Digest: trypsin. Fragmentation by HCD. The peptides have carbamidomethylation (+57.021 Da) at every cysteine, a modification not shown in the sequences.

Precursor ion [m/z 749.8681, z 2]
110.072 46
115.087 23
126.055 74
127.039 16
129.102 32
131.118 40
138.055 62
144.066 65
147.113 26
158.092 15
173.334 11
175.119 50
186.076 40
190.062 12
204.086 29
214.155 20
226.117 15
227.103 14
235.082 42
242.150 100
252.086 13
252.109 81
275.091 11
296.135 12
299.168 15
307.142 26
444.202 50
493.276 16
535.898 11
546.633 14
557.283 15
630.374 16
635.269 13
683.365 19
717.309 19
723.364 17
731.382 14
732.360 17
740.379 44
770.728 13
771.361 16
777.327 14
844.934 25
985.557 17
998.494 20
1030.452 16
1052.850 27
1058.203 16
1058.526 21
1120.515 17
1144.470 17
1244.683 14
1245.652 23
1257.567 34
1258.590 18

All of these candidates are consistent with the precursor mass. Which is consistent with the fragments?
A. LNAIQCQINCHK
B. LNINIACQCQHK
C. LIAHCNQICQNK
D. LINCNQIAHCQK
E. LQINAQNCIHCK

Answer: E
Matched b and y ions: 3 for A, 1 for B, 1 for C, 2 for D and 8 for E.

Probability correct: 0.99
Interpreted peaks: 147.113 = y1, 307.142 = y2, 444.202 = y3, 557.283 = y4, 717.309 = y5, 1030.452 = y8, 1257.567 = y10, 242.150 = b2, 129.102 = y1-H2O, 214.155 = a2, 299.168 = internal INA, 110.072 = imm. H